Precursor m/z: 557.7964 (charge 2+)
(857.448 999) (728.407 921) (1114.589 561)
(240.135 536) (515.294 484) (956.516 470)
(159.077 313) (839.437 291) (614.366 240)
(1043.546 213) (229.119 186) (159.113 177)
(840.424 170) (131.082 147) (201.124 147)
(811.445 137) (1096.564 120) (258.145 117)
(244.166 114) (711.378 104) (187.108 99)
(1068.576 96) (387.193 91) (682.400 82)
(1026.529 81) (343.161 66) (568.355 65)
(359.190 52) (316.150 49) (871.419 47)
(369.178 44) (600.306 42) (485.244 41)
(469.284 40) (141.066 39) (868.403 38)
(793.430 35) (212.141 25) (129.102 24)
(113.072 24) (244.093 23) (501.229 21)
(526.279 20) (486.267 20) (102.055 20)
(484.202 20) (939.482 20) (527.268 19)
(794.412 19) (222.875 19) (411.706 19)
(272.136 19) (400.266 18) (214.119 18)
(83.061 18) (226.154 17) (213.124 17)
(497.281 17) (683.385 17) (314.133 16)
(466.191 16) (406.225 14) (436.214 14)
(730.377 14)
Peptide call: ASVENVS(+27.99)RPK 90%
Mods: formylation on S7; Molecular formula: C46H79N15O17; Monoisotopic mass: 1113.5778 Da; Precursor mass error: +0.4 ppm; Intensity explained: 89%; Cleavages seen: 8 of 9; Protein match: Pyruvate carboxylase (SMACR_05967, A0A8S8ZUM7); Residues: 1064-1073
Fragment annotation: 102.055 -> E immonium | 129.102 -> y1-H2O+ | 131.082 -> a2+ | 141.066 -> b2-H2O+ | 159.077 -> b2+ | 159.113 -> internal SV-CO | 187.108 -> internal SV | 201.124 -> internal VE-CO | 214.119 -> internal NV | 226.154 -> y2-H2O+ | 229.119 -> internal VE | 240.135 -> b3-H2O+ | 244.093 -> internal EN | 244.166 -> y2+ | 258.145 -> b3+ | 272.136 -> internal S(+27.99)R | 316.150 -> internal SVE | 343.161 -> internal VEN | 359.190 -> a4+ | 369.178 -> b4-H2O+ | 387.193 -> b4+ | 400.266 -> y3+ | 436.214 -> b8++ | 484.202 -> b5-NH3+ | 485.244 -> internal NVS(+27.99)R | 497.281 -> y4-H2O+ | 501.229 -> b5+ | 515.294 -> y4+ | 600.306 -> b6+ | 614.366 -> y5+ | 711.378 -> y6-NH3+ | 728.407 -> y6+ | 839.437 -> y7-H2O+ | 840.424 -> y7-NH3+ | 857.448 -> y7+ | 871.419 -> b8+ | 939.482 -> y8-NH3+ | 956.516 -> y8+ | 1026.529 -> y9-NH3+ | 1043.546 -> y9+ | 1114.589 -> parent+

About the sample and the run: organism=Sordaria macrospora. Sample details: material: mycelium; medium: Sordaria Westergaard's medium with 50 nM biotin and 40 mg/L arginine; time: 4 days growth; treatment: biotin boost 10 µM, 30 min; extract: biotin affinity purification (Strep-Tactin). Protein digestion was performed with trypsin. Source instrument: Q Exactive HF. The software merged each recognised isotope cluster into one peak at charge 1.